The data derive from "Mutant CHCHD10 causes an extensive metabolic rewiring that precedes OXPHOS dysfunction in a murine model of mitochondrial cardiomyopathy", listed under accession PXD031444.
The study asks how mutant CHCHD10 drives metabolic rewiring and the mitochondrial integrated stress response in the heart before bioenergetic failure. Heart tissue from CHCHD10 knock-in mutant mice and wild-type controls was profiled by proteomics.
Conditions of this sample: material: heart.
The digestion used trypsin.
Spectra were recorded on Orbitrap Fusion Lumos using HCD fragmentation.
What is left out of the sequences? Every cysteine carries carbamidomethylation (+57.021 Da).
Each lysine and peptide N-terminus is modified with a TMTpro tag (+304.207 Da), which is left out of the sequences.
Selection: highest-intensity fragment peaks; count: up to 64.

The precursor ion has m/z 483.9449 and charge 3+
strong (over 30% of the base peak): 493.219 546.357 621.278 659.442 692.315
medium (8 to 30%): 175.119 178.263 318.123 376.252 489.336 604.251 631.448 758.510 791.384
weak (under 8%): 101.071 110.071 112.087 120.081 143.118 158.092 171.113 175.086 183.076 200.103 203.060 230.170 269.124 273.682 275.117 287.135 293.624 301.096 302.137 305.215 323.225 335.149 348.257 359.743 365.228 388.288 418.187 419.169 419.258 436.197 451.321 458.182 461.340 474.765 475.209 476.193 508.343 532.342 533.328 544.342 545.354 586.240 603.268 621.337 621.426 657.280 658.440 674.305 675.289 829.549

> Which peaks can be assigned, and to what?
imm(Q) 101.071, imm(R-NH3) 112.087, int. IG-CO 143.118, y1-NH3 158.092, int. IG 171.113, y1 175.119, int. AQ 200.103, int. QGT-H2O 269.124, int. QGT 287.135, y5-H2O++ 302.137, intact tag 305.215, y2-NH3 318.123, y2 335.149, a1 348.257, b1 376.252, y3-H2O 418.187, y3-NH3 419.169, y3 436.197, a2 461.340, y4-H2O 475.209, y4-NH3 476.193, b2 489.336, y4 493.219, b3 546.357, y5-H2O 603.268, y5-NH3 604.251, y5 621.278, a4 631.448, b4 659.442, y6-H2O 674.305, y6-NH3 675.289, y6 692.315, b5 758.510, y7 791.384, b6 829.549

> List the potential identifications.
AIGIVAQGTCR
Conf.: 0.99

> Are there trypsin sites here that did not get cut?
It has none.